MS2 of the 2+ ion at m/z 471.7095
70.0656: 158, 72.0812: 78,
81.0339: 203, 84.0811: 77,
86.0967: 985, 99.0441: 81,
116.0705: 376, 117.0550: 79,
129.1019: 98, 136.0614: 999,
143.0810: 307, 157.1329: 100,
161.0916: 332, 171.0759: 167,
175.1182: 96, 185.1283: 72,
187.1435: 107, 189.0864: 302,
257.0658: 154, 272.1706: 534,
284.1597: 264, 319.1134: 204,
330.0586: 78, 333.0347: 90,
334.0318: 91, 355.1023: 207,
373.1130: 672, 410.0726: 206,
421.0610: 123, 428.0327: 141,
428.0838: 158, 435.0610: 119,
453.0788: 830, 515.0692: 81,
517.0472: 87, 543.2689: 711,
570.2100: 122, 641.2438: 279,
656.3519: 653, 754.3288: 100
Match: STLAMS(+79.97)PR
Estimated probability: 0.99
Elemental formula: C35H64N11O15PS; Monoisotopic mass: 941.4042 Da; Intensity explained: 46%; Bonds covered: 5 of 7; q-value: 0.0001; Order not fixed by the main ion series: S1-T2, M5-S6
Annotated peaks:
70.0656: 158 <imm. P>, 72.0812: 78 <unassigned>,
81.0339: 203 <unassigned>, 84.0811: 77 <unassigned>,
86.0967: 985 <imm. L/I>, 99.0441: 81 <unassigned>,
116.0705: 376 <unassigned>, 117.0550: 79 <unassigned>,
129.1019: 98 <unassigned>, 136.0614: 999 <unassigned>,
143.0810: 307 <unassigned>, 157.1329: 100 <internal LA-CO>,
161.0916: 332 <a2>, 171.0759: 167 <b2-H2O>,
175.1182: 96 <y1>, 185.1283: 72 <internal LA>,
187.1435: 107 <unassigned>, 189.0864: 302 <b2>,
257.0658: 154 <unassigned>, 272.1706: 534 <y2>,
284.1597: 264 <b3-H2O>, 319.1134: 204 <unassigned>,
330.0586: 78 <unassigned>, 333.0347: 90 <unassigned>,
334.0318: 91 <unassigned>, 355.1023: 207 <unassigned>,
373.1130: 672 <unassigned>, 410.0726: 206 <unassigned>,
421.0610: 123 <unassigned>, 428.0327: 141 <unassigned>,
428.0838: 158 <unassigned>, 435.0610: 119 <unassigned>,
453.0788: 830 <unassigned>, 515.0692: 81 <unassigned>,
517.0472: 87 <unassigned>, 543.2689: 711 <y5-H3PO4>,
570.2100: 122 <y4>, 641.2438: 279 <y5>,
656.3519: 653 <y6-H3PO4>, 754.3288: 100 <y6>

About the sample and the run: Species in the dataset: Macaca mulatta and Rattus norvegicus. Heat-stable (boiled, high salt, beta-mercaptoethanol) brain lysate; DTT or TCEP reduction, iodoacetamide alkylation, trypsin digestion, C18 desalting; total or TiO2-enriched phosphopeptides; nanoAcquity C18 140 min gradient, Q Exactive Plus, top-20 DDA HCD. The sample: material: dorsolateral prefrontal cortex; time: 7 years of age; age group: young; extract: heat-stable fraction, TiO2 phosphopeptide enrichment. Enzyme used for proteolysis: trypsin.